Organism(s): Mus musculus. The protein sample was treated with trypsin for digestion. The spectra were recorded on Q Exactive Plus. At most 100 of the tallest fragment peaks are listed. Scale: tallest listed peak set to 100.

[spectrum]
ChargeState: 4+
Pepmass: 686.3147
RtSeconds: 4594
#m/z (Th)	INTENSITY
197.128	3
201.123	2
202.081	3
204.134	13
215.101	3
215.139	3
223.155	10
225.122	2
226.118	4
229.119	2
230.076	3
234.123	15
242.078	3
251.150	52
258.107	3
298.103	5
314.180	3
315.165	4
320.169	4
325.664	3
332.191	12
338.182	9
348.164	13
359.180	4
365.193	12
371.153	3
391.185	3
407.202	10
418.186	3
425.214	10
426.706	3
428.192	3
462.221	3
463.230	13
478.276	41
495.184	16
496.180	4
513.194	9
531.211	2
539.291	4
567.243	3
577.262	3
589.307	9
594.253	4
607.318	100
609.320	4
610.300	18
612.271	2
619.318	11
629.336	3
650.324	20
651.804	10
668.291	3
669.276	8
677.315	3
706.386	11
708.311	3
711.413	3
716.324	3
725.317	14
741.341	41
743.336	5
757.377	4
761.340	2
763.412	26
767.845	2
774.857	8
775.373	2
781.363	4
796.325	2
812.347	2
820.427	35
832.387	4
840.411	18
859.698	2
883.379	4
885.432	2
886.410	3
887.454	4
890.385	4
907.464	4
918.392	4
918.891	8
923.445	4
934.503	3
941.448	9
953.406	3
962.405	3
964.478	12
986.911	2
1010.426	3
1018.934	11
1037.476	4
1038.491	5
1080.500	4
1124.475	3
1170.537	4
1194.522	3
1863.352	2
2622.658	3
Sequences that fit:
* LHSSPQMAAQHNM[+15.9949]VDDGSGGVEIW[+3.9949]R (prob. 90%)
Modified residues: oxidation on M13 and oxidation to kynurenine on W24; Chemical formula: C113H176N36O40S2; Monoisotopic mass: 2741.2286 Da; Mass error: +0.4 ppm; Intensity explained: 59%; Backbone bonds with an ion: 18 of 24; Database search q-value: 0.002; Protein's organism: Mus musculus; Precursor neutral mass: 2741.230 Da; Order not fixed by the main ion series: L1-H2, P5-Q6, Q10-N12, W24-R25
Interpreted peaks:
* 607.318 = y4
* 251.150 = b2
* 478.276 = y3
* 820.427 = y7
* 763.412 = y6
* 650.324 = b6
* 725.317 = b13²⁺
* 348.164 = y2-NH3
* 365.193 = y2
* 964.478 = y9
* 706.386 = y5
* 1018.934 = b20²⁺
* 651.804 = b12²⁺
* 407.202 = b4-H2O
* 223.155 = a2
* 425.214 = b4
* 338.182 = b3
* 589.307 = y4-H2O
* 774.857 = b14²⁺
* 923.445 = b9
* 226.118 = internal PQ
* 1170.537 = b11-H2O
* 781.363 = b7
* 907.464 = y8
* 918.392 = b17²⁺
* 320.169 = b3-H2O
* 428.192 = internal PQMA
* 1010.426 = b20-NH3²⁺
* 325.664 = b6²⁺
* 215.101 = internal VD
* 391.185 = b7²⁺
* 462.221 = b9²⁺
* 1194.522 = y11
* 426.706 = b8²⁺
* 1124.475 = b22-NH3²⁺
* 716.324 = b13-H2O²⁺
* 202.081 = internal GSG
* 418.186 = b8-NH3²⁺
* 953.406 = b18-NH3²⁺
* 201.123 = internal VE-CO
* 229.119 = internal VE